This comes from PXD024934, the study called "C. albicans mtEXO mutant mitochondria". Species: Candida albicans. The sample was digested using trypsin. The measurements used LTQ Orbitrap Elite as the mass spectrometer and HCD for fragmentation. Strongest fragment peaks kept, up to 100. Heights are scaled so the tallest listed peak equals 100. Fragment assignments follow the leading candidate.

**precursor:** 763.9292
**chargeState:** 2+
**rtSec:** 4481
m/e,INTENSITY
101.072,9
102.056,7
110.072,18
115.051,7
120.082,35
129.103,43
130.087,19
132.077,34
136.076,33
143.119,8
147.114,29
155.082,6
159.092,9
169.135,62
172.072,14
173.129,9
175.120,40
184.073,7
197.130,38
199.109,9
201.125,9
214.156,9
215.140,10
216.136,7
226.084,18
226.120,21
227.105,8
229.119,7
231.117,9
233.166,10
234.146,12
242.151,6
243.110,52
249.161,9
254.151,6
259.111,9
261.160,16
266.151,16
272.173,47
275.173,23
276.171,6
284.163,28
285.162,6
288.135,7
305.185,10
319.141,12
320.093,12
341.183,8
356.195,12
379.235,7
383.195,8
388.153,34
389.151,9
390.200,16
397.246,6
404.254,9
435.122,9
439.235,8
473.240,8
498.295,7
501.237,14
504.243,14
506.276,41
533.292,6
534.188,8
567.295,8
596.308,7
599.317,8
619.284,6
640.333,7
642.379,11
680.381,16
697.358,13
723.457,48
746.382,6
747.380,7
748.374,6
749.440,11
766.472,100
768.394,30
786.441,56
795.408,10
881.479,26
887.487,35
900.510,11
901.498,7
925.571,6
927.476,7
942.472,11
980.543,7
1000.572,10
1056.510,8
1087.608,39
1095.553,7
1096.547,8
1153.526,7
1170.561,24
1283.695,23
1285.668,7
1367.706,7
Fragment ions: 102.056 is Imm-E, 129.103 is y1-H2O, 130.087 is y1-NH3, 147.114 is y1, 216.136 is a3, 226.120 is b3-H2O, 341.183 is b4, 404.254 is y4, 533.292 is y5, 786.441 is y8, 887.487 is y9, 1000.572 is y10, 1087.608 is y11
Proposed sequence: GSVPVSITPGVESAVK
P(correct): 90%
Monoisotopic mass: 1525.8352 Da
Precursor mass error: +5.7 ppm
Backbone bonds with an ion: 8 of 15
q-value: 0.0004
Residues the ladder does not order: G1-P4, P9-V11, S13-V15
Another precursor seems to contribute: NQINNFDIQYTR [z=2] - 175.120 is y1, 243.110 is b2, 276.171 is y2, 356.195 is b3, 439.235 is y3, 567.295 is y4, 795.408 is y6, 942.472 is y7, 1056.510 is y8, 1170.561 is y9